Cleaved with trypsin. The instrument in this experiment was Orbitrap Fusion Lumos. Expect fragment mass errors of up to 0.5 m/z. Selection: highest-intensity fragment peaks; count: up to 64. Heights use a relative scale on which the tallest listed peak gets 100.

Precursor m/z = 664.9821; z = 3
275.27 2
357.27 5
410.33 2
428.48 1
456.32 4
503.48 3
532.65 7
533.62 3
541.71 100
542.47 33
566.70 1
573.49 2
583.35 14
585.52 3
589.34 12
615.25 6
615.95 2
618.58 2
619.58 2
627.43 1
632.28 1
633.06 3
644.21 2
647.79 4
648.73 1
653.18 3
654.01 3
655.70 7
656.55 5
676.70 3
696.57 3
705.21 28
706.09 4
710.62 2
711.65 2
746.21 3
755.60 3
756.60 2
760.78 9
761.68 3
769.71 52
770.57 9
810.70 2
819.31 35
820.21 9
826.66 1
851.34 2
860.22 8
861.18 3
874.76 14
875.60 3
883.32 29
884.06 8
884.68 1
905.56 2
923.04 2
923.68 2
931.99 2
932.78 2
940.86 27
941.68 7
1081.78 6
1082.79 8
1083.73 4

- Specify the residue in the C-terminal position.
  Lysine (K)

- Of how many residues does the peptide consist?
  Length: 17 residues.

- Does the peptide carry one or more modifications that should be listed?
  No reportable modification.

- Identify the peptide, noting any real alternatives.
  IDQVEGGYDHNYVLDQK [99%]

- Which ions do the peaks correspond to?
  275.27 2 y2
357.27 5 b3
410.33 2 unassigned
428.48 1 unassigned
456.32 4 b4
503.48 3 y4
532.65 7 unassigned
533.62 3 unassigned
541.71 100 unassigned
542.47 33 unassigned
566.70 1 unassigned
573.49 2 unassigned
583.35 14 unassigned
585.52 3 unassigned
589.34 12 y15(3+)
615.25 6 unassigned
615.95 2 unassigned
618.58 2 unassigned
619.58 2 unassigned
627.43 1 unassigned
632.28 1 unassigned
633.06 3 unassigned
644.21 2 unassigned
647.79 4 y10(2+)
648.73 1 unassigned
653.18 3 unassigned
654.01 3 unassigned
655.70 7 unassigned
656.55 5 unassigned
676.70 3 unassigned
696.57 3 unassigned
705.21 28 y12(2+)
706.09 4 unassigned
710.62 2 unassigned
711.65 2 unassigned
746.21 3 unassigned
755.60 3 unassigned
756.60 2 unassigned
760.78 9 y13-18(2+) or y13-17(2+)
761.68 3 unassigned
769.71 52 y13(2+)
770.57 9 unassigned
810.70 2 unassigned
819.31 35 y14(2+)
820.21 9 unassigned
826.66 1 unassigned
851.34 2 unassigned
860.22 8 b15(2+)
861.18 3 unassigned
874.76 14 unassigned
875.60 3 unassigned
883.32 29 y15(2+)
884.06 8 unassigned
884.68 1 unassigned
905.56 2 unassigned
923.04 2 unassigned
923.68 2 unassigned
931.99 2 unassigned
932.78 2 unassigned
940.86 27 y16(2+)
941.68 7 unassigned
1081.78 6 unassigned
1082.79 8 unassigned
1083.73 4 unassigned